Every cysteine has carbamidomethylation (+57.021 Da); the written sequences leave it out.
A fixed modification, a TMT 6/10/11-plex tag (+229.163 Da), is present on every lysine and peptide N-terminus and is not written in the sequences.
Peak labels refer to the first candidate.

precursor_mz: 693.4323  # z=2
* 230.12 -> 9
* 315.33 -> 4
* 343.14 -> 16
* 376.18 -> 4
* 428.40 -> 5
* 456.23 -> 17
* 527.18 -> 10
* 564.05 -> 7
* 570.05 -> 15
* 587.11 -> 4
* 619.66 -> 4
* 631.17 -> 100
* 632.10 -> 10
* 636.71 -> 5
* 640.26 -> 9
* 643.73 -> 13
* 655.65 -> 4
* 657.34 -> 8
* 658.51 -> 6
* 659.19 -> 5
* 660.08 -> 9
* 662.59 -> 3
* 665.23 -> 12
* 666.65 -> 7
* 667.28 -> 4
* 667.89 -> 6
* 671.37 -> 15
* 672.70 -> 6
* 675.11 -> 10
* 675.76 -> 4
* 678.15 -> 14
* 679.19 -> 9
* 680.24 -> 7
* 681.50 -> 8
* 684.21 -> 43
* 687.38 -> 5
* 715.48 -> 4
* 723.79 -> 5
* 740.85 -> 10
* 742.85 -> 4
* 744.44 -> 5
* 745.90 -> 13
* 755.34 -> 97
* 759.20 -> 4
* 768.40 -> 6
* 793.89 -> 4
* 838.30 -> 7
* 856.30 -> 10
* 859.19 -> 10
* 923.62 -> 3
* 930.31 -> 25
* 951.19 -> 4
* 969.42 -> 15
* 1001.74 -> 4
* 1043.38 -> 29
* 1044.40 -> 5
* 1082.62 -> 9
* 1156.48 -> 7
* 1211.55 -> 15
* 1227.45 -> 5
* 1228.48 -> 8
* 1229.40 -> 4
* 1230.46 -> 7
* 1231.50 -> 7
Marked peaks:
- b1, 343.14
- b2, 456.23
- b3, 527.18
- y5, 631.17
- y5 isotope, 632.10
- b4, 640.26
- p-H2O 2+, 684.21
- b5, 755.34
- b6-H2O, 838.30
- b6, 856.30
- y7, 859.19
- y8, 930.31
- b7, 969.42
- y9, 1043.38
- y9 isotope, 1044.40
- b8, 1082.62
- b9, 1211.55
Plausible peptides:
* LLALDTLLER (very high)
Modifications: only the fixed ones
Precursor mass error: +0.6 ppm
Explained intensity: 57%
Bond coverage: 9 of 9
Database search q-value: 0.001
Protein match: tRNA (32-2'-O)-methyltransferase regulator THADA (Thada, A8C756)
Residues: 1550-1559
Species: Mus musculus
Observed mass: 1384.850 Da

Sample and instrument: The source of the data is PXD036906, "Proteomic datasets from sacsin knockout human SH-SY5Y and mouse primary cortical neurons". In terms of species, the sample is from Mus musculus. The proteins had been digested by trypsin. How were the ions fragmented? By CID. Fragment masses are of low resolution, good to about 0.5 m/z.